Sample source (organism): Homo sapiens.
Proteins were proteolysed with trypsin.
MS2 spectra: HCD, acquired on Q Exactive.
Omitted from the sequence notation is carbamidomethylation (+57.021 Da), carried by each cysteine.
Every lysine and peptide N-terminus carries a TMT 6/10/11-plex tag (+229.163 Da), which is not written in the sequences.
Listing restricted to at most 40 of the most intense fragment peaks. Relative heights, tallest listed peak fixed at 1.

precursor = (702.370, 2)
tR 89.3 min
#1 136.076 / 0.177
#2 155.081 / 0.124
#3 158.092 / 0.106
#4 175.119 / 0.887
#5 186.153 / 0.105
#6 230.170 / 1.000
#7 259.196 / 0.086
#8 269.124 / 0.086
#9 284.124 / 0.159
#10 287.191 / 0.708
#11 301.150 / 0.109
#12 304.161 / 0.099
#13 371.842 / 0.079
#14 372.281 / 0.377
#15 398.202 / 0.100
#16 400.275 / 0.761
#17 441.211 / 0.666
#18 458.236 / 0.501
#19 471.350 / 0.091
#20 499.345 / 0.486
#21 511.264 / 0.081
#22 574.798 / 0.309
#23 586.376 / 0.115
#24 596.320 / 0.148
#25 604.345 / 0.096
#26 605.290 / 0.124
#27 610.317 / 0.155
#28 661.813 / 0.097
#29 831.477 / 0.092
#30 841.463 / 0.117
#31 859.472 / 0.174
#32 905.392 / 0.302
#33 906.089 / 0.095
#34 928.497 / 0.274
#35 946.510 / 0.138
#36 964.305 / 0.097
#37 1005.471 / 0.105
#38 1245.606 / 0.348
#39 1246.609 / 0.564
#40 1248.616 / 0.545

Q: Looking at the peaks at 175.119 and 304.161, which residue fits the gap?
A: The observed gap, 129.042, agrees with the residue mass of glutamate (E), 129.043.

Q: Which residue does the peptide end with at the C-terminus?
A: Arginine, R.

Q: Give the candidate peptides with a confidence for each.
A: GLVSDGTSPGER
Chance of being right: 99%
Other candidates: none found

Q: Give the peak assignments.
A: 175.12 = y1 | 304.16 = y2 | 458.24 = y4 | 905.39 = y9 | 287.19 = b1 | 400.28 = b2 | 499.35 = b3 | 586.38 = b4 | 859.47 = b7 | 946.51 = b8 | 158.09 = y1-NH3 | 441.21 = y4-NH3 | 841.46 = b7-H2O | 928.50 = b8-H2O | 259.20 = a1 | 372.28 = a2 | 471.35 = a3 | 831.48 = a7 | 155.08 = internal PG | 284.12 = internal PGE | 230.17 = tag ion

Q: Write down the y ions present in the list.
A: y1, y2, y4 and y9.